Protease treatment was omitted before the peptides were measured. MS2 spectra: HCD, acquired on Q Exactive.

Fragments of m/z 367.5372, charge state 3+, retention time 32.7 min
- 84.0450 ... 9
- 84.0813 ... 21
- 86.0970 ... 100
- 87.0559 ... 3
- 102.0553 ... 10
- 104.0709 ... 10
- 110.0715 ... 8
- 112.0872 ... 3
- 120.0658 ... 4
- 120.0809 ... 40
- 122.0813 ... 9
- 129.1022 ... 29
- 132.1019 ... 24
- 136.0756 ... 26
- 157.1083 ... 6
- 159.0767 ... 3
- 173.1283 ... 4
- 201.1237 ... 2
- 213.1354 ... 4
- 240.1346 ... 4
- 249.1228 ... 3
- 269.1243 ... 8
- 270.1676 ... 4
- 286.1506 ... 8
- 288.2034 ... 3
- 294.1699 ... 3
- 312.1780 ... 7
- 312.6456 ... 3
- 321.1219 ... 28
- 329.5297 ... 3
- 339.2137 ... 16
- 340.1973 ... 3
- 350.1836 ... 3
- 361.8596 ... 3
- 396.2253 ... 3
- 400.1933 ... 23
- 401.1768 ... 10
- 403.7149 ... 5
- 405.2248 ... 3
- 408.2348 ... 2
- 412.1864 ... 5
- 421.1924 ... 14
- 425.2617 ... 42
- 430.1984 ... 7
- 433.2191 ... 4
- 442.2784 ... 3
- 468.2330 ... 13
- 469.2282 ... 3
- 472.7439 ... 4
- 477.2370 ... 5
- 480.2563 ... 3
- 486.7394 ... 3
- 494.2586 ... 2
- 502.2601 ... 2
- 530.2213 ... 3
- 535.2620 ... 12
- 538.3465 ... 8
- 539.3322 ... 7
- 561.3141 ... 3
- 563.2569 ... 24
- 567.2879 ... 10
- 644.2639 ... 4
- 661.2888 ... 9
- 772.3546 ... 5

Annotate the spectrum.
132.1019 y(1), 288.2034 y(2), 425.2617 y(3), 213.1354 y(3) 2+, 538.3465 y(4), 286.1506 b(2), 400.1933 b(3), 563.2569 b(4), 269.1243 b(2)-NH3, 535.2620 a(4), 361.8596 prec-NH3 3+, 294.1699 HR internal, 84.0450 immonium E-H2O, 86.0970 immonium L/I, 87.0559 immonium N, 102.0553 immonium E, 110.0715 immonium H, 112.0872 immonium R-NH3, 136.0756 immonium Y

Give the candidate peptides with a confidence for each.
RENYIHRI 99%

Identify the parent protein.
Eukaryotic initiation factor 4A-I (EIF4A1, P60842), residues 353 to 360; it is shared, with other genes numbering 1.

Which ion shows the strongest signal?
The ion at m/z 86.0970 is immonium L/I, corresponding to the immonium ion of leucine or isoleucine.